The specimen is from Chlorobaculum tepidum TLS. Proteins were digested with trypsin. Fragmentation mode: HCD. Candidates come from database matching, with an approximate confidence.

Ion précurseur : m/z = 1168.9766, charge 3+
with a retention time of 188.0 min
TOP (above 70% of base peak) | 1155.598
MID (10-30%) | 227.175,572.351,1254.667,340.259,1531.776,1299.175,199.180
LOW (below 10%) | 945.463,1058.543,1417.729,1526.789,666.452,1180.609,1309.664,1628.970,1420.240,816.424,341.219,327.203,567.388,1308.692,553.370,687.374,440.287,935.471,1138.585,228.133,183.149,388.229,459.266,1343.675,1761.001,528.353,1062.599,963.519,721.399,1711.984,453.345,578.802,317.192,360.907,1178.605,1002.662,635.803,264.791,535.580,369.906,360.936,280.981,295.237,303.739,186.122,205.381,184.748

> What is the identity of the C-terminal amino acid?
R (arginine).

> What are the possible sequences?
#1 LILLNVIEPRPIAADMTLNYVPLEEDLAAAAR (high)

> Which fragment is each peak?
199.180 a2
227.175 b2
228.133 int. LN
317.192 y3
327.203 int. LNV
340.259 b3
341.219 int. LLN
388.229 y4
440.287 int. LLNV
453.345 b4
459.266 y5
567.388 b5
572.351 y6
666.452 b6
687.374 y7
816.424 y8
945.463 y9
1058.543 y10
1138.585 y11-NH3
1155.598 y11
1254.667 y12
1299.175 y24^2
1417.729 y13
1420.240 y26^2
1526.789 y28^2
1531.776 y14
1628.970 b15